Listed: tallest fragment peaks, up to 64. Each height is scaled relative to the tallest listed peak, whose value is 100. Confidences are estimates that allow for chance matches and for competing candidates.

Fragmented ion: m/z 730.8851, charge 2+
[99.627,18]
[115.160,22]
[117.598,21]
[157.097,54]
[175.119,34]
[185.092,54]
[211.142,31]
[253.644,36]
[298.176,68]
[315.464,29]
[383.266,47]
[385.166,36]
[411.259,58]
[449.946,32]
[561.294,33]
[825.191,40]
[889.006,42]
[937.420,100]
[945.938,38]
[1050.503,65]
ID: SPLLIFNDADIDK - 0.90
Chemical formula: C66H105N15O22
Calculated monoisotopic mass: 1459.7559 Da
Mass error: -0.1 ppm
Observed mass: 1459.756 Da
Order taken from the database: S1-P2, F6-D8, A9-K13
Peak assignments:
937.42: y(8)+
298.18: b(3)+
1050.50: y(9)+
411.26: b(4)+
157.10: a(2)+
185.09: b(2)+
383.27: a(4)+
561.29: y(5)+
211.14: internal PL

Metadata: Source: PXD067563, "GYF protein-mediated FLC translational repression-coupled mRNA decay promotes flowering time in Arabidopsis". Material from Arabidopsis thaliana was analysed. Sample conditions: material: seedlings; time: 1 week old; genotype: wild type; treatment: GFP-Trap pull-down; extract: GFP-Trap immunoprecipitate, on-bead digest. Protease used: trypsin. Which instrument and fragmentation? Orbitrap Eclipse and HCD.